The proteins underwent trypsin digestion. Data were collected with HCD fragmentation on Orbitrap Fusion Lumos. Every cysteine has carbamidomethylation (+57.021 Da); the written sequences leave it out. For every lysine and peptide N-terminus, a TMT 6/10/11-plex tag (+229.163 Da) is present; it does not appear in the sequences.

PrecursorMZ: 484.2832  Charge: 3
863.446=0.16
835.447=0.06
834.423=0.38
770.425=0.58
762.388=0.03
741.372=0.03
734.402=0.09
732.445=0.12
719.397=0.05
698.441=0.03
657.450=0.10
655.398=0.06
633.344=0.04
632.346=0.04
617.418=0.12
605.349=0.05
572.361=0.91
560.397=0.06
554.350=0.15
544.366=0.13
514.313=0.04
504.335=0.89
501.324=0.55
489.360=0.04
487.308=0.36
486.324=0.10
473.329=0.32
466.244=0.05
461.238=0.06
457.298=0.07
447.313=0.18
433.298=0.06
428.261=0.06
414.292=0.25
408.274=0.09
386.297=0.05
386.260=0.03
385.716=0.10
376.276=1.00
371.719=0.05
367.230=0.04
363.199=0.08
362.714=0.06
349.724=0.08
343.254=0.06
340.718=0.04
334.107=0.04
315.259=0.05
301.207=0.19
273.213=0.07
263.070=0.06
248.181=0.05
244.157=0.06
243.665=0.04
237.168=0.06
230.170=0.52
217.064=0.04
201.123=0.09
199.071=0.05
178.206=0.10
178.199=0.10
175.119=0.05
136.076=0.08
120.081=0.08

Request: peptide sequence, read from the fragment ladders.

Converting the precursor at m/z 484.2832 (3+) to neutral mass gives 1449.828 Da.

y ladder from the C-terminus, baseline water + proton = 19.018:
y1 376.276: +357.258 = K(+229.16)
y2 504.335: +128.059 = Q
y3 617.418: +113.083 = L/I
y4 732.445: +115.027 = D
From the last y ion to the intact peptide (MH+): 718.39 = a gap, not read here

b ions in order from the N-terminus, measured from a proton (1.007):
b1 301.207: +300.200 = A with the terminal +229.16
b2 414.292: +113.085 = L/I
b3 501.324: +87.032 = S
b4 572.361: +71.037 = A
b5 719.397: +147.036 = M(+15.99)
b6 834.423: +115.026 = D
Gap from the last b ion to MH+ - H2O: 598.40 = a gap, not read here

Matched to ALSAM(+15.99)DLQK, 1449.827 Da calc. Telling L from I takes more than these masses.

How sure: firm
Ions assigned: {"y1": 376.276, "y2": 504.335, "y3": 617.418, "y4": 732.445, "b1": 301.207, "b2": 414.292, "b3": 501.324, "b4": 572.361, "b5": 719.397, "b6": 834.423, "y2-18": 486.324, "y2-17": 487.308, "y2-17^2": 244.157, "b4-18": 554.350, "b5-64": 655.398, "b6-64": 770.425, "a1": 273.213, "a2": 386.297, "a3": 473.329, "a4": 544.366, "int LS": 201.123, "int M(+15.99)D": 263.070, "int AM(+15.99)D": 334.107, "tag ion": 230.170}